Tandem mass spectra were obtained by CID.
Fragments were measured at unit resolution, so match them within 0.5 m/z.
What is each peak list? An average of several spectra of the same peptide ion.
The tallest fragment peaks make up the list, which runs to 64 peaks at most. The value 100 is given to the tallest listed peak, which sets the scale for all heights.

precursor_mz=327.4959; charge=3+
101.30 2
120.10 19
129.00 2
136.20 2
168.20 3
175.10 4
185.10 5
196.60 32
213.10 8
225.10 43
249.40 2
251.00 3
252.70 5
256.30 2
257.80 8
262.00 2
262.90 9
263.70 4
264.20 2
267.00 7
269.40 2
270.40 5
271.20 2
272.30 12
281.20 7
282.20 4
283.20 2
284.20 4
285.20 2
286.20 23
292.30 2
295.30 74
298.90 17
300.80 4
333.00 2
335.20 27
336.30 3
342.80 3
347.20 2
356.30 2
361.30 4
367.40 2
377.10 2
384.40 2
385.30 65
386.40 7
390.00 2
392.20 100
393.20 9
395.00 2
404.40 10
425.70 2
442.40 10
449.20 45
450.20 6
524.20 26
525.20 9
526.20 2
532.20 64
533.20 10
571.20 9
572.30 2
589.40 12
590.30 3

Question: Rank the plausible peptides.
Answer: RLDFGGC[Carbamidomethyl]R
Assignment confidence: 0.99

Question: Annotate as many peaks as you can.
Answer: 175.10 [y1]; 335.20 [y2]; 392.20 [y3]; 196.60 [y3(2+)]; 449.20 [y4]; 225.10 [y4(2+)]; 298.90 [y5(2+)]; 356.30 [y6(2+)]; 385.30 [b3]; 532.20 [b4]; 589.40 [b5]; 295.30 [b5(2+)]; 257.80 [b4-H2O(2+)]; 286.20 [b5-H2O(2+)]; 120.10 [imm(F)]; 386.40 [b3 13C]; 393.20 [y3 13C]; 450.20 [y4 13C]; 533.20 [b4 13C]; 590.30 [b5 13C]

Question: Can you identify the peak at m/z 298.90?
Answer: m/z 298.90 is due to y5(2+), that is, the last 5 residues (FGGCR), charge 2+.

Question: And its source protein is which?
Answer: ATP phosphoribosyltransferase (hisG, P60757), residues 98 to 105.

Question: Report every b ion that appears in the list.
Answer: b3, b4 and b5.

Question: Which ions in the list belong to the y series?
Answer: y1, y2, y3, y4, y5 and y6.